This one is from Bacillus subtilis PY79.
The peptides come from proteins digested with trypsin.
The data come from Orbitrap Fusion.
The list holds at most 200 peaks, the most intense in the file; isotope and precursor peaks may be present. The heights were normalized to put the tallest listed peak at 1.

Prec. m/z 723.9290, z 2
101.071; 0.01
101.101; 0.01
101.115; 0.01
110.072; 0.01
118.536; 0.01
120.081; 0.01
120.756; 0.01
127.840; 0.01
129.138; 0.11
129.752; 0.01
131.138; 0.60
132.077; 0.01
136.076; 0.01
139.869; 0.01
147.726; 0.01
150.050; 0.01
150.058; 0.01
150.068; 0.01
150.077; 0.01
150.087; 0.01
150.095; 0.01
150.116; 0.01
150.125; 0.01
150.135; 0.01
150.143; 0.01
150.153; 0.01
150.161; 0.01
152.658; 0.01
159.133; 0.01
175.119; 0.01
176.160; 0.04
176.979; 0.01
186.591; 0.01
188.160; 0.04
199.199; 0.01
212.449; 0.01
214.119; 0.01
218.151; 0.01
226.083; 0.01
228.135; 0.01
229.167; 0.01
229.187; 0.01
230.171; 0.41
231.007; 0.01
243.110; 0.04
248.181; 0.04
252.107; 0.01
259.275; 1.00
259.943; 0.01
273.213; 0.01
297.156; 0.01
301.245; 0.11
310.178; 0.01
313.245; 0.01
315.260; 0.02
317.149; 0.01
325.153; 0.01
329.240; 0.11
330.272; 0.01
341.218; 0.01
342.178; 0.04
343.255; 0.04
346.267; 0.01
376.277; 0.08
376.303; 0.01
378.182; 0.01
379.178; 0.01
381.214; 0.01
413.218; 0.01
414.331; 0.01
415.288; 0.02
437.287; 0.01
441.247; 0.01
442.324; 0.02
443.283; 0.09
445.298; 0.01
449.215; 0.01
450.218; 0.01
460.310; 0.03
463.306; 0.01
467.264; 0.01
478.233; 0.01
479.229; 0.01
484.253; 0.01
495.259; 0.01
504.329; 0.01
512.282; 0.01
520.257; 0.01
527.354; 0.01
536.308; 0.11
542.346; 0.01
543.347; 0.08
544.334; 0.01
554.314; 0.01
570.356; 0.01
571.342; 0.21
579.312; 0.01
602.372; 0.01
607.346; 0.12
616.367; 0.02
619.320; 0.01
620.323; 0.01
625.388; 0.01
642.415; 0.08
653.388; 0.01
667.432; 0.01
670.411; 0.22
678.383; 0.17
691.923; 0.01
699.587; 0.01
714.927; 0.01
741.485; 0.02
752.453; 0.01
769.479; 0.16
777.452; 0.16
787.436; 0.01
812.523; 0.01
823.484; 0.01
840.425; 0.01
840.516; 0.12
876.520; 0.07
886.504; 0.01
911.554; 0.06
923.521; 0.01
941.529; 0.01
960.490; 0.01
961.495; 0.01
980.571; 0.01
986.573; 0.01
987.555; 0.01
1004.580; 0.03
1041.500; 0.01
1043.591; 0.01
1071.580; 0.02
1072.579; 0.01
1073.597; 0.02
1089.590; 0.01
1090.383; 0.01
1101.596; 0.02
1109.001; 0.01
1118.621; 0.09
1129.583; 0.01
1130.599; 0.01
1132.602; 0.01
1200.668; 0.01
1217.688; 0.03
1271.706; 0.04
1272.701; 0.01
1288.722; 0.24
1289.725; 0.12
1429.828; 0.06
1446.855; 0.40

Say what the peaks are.
376.277 → y1 +K[TMT6plex]
536.308 → y2 +C[Carbamidomethyl]
607.346 → y3 +A
678.383 → y4 +A
777.452 → y5 +V
876.520 → y6 +V
1004.580 → y7 +Q
1118.621 → y8 +N
329.240 → b1 +[TMT6plex]-V
443.283 → b2 +N
571.342 → b3 +Q
670.411 → b4 +V
769.479 → b5 +V
840.516 → b6 +A
911.554 → b7 +A
1071.580 → b8 +C[Carbamidomethyl]
987.555 → y7-NH3
1101.596 → y8-NH3
554.314 → b3-NH3
653.388 → b4-NH3
752.453 → b5-NH3
823.484 → b6-NH3
301.245 → a1
415.288 → a2
543.347 → a3
642.415 → a4
741.485 → a5
812.523 → a6
1043.591 → a8
714.927 → precursor-H2O++
1446.855 → precursor
228.135 → int(QV)
243.110 → int(NQ)
341.218 → int(VVAA)
342.178 → int(NQV)
441.247 → int(NQVV)
101.071 → imm. Q
230.171 → tag ion
129.138 → tag reporter
131.138 → tag reporter
1072.579 → b8 M+1

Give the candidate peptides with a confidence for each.
  [TMT6plex]-VNQVVAAC[Carbamidomethyl]K[TMT6plex] (prob. 99%)